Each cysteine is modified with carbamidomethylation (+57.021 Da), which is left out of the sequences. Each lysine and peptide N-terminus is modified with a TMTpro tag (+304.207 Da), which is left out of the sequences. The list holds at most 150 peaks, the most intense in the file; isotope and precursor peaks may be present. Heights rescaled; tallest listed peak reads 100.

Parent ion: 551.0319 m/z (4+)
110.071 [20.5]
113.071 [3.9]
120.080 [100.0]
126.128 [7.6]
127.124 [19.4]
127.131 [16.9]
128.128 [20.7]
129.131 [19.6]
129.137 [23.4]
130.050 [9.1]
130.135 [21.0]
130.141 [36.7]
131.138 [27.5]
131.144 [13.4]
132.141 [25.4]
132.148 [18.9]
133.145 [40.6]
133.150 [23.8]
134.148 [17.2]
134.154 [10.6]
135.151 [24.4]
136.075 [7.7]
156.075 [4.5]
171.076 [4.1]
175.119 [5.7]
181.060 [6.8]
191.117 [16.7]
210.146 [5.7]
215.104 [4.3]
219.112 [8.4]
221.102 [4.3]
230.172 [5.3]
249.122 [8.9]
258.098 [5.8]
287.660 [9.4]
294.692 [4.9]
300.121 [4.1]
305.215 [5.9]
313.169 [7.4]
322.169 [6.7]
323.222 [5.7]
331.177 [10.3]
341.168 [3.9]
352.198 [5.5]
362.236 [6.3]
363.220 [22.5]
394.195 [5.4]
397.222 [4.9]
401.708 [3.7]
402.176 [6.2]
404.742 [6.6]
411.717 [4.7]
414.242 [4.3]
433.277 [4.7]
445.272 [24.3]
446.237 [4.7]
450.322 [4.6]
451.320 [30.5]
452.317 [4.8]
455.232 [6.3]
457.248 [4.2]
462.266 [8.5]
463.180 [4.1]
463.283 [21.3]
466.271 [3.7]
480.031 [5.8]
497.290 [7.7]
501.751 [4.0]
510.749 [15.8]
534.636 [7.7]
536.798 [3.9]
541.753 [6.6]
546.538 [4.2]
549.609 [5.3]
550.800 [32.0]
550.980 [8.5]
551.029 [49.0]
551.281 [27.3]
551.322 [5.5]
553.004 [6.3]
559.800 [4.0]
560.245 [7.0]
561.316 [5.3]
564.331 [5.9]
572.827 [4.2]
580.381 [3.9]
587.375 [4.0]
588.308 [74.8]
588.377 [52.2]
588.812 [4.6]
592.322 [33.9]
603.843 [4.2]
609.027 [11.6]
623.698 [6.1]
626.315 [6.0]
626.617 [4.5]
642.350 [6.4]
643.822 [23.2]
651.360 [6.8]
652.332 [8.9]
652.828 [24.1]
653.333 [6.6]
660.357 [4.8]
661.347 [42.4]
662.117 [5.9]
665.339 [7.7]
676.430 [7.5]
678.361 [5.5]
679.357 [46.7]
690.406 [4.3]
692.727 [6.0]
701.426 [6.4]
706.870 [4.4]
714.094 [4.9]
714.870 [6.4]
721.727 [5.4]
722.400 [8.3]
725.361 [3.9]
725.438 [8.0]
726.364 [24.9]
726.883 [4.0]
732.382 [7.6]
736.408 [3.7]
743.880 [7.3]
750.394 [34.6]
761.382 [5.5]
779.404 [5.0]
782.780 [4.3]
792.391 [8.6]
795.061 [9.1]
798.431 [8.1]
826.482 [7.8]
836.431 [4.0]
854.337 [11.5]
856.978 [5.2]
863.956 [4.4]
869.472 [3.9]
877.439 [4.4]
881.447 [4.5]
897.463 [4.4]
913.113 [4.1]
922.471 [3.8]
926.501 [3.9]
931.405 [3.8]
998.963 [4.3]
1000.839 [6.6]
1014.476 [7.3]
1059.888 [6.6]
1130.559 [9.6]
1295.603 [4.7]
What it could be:
* GTESAFEGEYTHHK: near certain
Elemental formula: C85[13C]14H147N21[15N]4O31
Calculated monoisotopic mass: 2200.1046 Da
Matched intensity: 66%
Bonds covered: 12 of 13
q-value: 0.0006
Organism: Homo sapiens
Precursor neutral mass: 2200.098 Da
Marked peaks: 110.071 H immonium, 120.080 F immonium, 126.128 reporter, 127.124 reporter, 127.131 reporter, 128.128 reporter, 129.131 reporter, 129.137 reporter, 130.135 reporter, 130.141 reporter, 131.138 reporter, 131.144 reporter, 132.141 reporter, 132.148 reporter, 133.145 reporter, 133.150 reporter, 134.148 reporter, 134.154 reporter, 135.151 reporter, 136.075 Y immonium, 191.117 int AF-CO, 219.112 int AF, 294.692 y2++, 305.215 intact tag, 362.236 b1+, 363.220 y3++, 402.176 int YTH, 404.742 y4-H2O++, 445.272 b2-H2O+, 451.320 y1+, 463.180 int FEGE, 463.283 b2+, 551.029 prec++++, 551.281 prec++++ isotope, 559.800 y6++, 564.331 a3+, 588.308 y7++, 588.377 y2+, 588.812 y7++ isotope, 592.322 b3+, 643.822 y8-H2O++, 651.360 a4+, 652.828 y8++, 653.333 y8++ isotope, 661.347 b4-H2O+, 679.357 b4+, 722.400 a5+, 725.438 y3+, 726.364 y9++, 732.382 b5-H2O+, 750.394 b5+, 826.482 y4+, 869.472 a6+, 897.463 b6+

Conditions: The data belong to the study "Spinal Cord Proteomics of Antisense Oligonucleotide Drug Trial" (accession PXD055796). The sample was taken from Homo sapiens. Conditions of this sample: run type: fraction series; material: spinal cord tissue; extract: high-pH reversed-phase peptide fraction; fraction: 55. Enzymatic digestion was performed using trypsin. Tandem mass spectra were obtained on Orbitrap Astral by means of HCD fragmentation.